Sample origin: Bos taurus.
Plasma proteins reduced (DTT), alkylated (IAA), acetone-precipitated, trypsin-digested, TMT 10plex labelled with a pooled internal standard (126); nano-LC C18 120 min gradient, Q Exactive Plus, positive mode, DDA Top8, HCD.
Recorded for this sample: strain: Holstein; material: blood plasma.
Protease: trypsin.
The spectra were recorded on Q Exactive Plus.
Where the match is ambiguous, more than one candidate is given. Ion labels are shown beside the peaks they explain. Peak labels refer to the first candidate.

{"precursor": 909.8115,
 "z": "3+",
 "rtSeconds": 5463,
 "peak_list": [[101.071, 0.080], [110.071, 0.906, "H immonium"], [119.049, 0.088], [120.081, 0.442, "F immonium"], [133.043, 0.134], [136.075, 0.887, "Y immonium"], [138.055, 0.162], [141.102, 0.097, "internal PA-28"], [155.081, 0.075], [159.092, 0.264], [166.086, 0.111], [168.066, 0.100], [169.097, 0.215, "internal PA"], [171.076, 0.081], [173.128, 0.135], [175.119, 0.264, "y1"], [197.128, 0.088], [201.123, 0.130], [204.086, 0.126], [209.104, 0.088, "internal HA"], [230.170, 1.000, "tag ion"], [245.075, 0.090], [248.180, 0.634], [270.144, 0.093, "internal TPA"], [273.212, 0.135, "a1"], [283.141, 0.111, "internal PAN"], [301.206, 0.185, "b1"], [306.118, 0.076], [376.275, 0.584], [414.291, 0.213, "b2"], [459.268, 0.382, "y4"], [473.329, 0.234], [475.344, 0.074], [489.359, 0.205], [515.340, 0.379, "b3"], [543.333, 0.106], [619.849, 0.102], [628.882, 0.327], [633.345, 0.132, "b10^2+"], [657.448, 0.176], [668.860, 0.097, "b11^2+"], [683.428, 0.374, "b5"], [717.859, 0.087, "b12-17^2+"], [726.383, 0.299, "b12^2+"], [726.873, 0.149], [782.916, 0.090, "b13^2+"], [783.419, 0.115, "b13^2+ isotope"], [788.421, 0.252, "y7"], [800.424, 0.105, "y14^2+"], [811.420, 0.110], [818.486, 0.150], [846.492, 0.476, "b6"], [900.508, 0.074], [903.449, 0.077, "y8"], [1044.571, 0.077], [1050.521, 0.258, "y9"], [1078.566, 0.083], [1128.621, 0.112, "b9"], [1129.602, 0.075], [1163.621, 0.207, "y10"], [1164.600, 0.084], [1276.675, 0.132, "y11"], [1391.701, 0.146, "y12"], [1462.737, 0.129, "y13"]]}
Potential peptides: {"[TMT6plex]-AITPAYPANHADIIFDITDGNLR": "near certain, 99%"}
Molecular formula: C120[13C]4H192N31[15N]O37 | Monoisotopic mass: 2726.4231 Da | Intensity explained: 63% | Cleavages seen: 15 of 22 | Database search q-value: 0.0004 | Species: Bos taurus | Order taken from the database: P4-A5, P7-N9, I17-D19, G20-L22